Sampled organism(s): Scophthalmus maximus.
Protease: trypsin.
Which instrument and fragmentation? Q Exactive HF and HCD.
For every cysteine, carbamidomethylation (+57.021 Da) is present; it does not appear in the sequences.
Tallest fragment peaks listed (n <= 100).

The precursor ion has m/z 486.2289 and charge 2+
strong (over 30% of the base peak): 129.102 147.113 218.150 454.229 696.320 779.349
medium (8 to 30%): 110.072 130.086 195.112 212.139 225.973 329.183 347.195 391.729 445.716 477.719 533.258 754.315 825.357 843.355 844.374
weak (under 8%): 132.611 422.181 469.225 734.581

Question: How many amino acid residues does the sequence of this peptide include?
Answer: Residues: 8.

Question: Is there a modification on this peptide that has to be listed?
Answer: Affirmative: oxidation on M2.

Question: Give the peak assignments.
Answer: y(1) +K (147.11) | y(2) +A (218.15) | y(3) +E (347.20) | y(5) +AD (533.26) | y(6) +Y (696.32) | y(7) +M(+15.99) (843.36) | y(7)++ (422.18) | b(6) (754.32) | b(7) +A (825.36) | y(1)-H2O (129.10) | y(1)-NH3 (130.09) | y(3)-H2O (329.18) | b(2)-CH4SO (212.14) | precursor-CH4SO++ (454.23) | precursor-NH3++ (477.72)

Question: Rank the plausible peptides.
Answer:
- KM(+15.99)YADEAK	99%